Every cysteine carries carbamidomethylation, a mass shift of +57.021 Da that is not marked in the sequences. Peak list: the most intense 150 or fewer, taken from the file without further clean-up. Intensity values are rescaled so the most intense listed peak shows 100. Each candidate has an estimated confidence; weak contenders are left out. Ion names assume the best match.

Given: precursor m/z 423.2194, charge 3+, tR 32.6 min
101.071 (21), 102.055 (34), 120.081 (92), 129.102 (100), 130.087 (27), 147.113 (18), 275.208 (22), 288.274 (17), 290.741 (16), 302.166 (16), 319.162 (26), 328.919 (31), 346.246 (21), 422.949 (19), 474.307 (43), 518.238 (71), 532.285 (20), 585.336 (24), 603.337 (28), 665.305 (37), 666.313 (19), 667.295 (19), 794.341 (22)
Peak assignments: 101.071 (imm Q); 102.055 (imm E); 120.081 (b2-NH3^2); 129.102 (y1-H2O); 130.087 (y1-NH3); 147.113 (y1); 275.208 (y2); 346.246 (y3); 474.307 (y4); 518.238 (b4); 585.336 (y5-H2O); 603.337 (y5); 665.305 (b5); 666.313 (b5 iso1); 794.341 (b6)
Best candidate: VRDM[Oxidation]FEQAKK (99%)
Monoisotopic mass: 1266.6391 Da | Error: -2.1 ppm | Share of listed intensity explained: 78% | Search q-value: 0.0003 | Neutral mass: 1266.636 Da

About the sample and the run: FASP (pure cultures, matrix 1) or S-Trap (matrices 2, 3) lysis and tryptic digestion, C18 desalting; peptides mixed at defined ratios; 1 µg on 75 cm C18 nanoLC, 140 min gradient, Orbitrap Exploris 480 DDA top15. Cleavage enzyme: trypsin. These are HCD spectra acquired on Orbitrap Exploris 480.